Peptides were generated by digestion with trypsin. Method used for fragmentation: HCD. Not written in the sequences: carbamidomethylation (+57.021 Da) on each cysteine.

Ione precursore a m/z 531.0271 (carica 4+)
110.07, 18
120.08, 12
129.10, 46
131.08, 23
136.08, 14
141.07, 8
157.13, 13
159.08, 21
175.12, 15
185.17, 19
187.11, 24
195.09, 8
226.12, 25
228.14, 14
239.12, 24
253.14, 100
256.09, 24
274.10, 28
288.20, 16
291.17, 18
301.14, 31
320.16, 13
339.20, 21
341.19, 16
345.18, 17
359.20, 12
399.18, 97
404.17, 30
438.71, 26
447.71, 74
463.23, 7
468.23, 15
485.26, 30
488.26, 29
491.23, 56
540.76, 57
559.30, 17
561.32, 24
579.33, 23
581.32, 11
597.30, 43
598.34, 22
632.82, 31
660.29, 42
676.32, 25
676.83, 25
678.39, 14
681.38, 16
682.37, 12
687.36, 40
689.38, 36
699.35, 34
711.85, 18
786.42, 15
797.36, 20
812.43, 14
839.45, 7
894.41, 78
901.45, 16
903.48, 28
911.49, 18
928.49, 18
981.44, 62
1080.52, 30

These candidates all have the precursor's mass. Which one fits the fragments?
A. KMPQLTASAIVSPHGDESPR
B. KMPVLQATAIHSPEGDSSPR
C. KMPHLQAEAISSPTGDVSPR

KMPQLTASAIVSPHGDESPR, choice A. Ion types: b and y; matched: 17 for A, 2 for B and 2 for C.

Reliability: 99%
Peak labels: 399.18 -> y7²⁺, 894.41 -> y8, 447.71 -> y8²⁺, 981.44 -> y9, 540.76 -> y10²⁺, 491.23 -> y9²⁺, 597.30 -> y11²⁺, 660.29 -> y6, 632.82 -> y12²⁺, 1080.52 -> y10, 485.26 -> b4, 438.71 -> y8-H2O²⁺, 226.12 -> internal PQ, 187.11 -> internal VS, 131.08 -> internal AS-CO, 598.34 -> b5, 339.20 -> internal PQL, 159.08 -> internal AS, 797.36 -> y7, 110.07 -> imm(H), 928.49 -> b9, 711.85 -> y14²⁺, 341.19 -> y3-H2O, 681.38 -> b6-H2O, 468.23 -> b4-NH3, 175.12 -> y1, 359.20 -> y3, 682.37 -> b6-NH3, 581.32 -> b5-NH3, 195.09 -> internal HG, 141.07 -> internal AS-H2O, 839.45 -> b8-H2O